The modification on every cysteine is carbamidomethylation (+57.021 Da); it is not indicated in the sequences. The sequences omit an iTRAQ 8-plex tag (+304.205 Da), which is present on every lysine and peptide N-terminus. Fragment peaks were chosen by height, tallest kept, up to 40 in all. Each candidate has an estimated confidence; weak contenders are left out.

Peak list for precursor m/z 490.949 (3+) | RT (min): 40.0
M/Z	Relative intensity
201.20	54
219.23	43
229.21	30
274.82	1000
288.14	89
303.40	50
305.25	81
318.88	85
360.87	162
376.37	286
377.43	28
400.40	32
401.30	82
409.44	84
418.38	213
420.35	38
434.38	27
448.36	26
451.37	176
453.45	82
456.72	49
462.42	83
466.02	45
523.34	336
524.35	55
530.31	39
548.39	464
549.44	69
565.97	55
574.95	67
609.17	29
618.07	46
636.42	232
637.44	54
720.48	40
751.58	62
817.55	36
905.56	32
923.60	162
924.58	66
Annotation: 451.37 y_1 +K, 548.39 y_2 +P, 274.82 y_2 2+, 303.40 y_3 2+ +G, 720.48 y_4 +N(deam), 360.87 y_4 2+, 418.38 y_5 2+ +D, 523.34 b_2 +AF, 636.42 b_3 +L, 318.88 b_3 2+, 751.58 b_4 +D, 923.60 b_6 +N(deam)G, 462.42 b_6 2+, 434.38 y_1-NH3, 530.31 y_2-H2O, 409.44 y_5-H2O 2+, 905.56 b_6-H2O, 453.45 b_6-H2O 2+, 376.37 b_1 or b_4 2+, 524.35 b_2 13C, 549.44 y_2 13C, 637.44 b_3 13C, 924.58 b_6 13C
Interpretation: AFLDN(deam)GPK
Posterior probability: 0.98
Molecular formula: C53[13C]14H107N15[15N]2O19; Monoisotopic mass: 1469.8340 Da; Backbone bonds with an ion: 6 of 7; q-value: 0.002; Order taken from the database: A1-F2

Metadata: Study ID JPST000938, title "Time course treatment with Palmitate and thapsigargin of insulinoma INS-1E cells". The sample was obtained from Rattus rattus. Experimental condition: material: INS-1E insulinoma cells; strain: INS-1E. The enzyme used for digestion was trypsin. Acquired on LTQ Orbitrap Velos with CID. The fragment scans are low resolution (about ±0.5 m/z).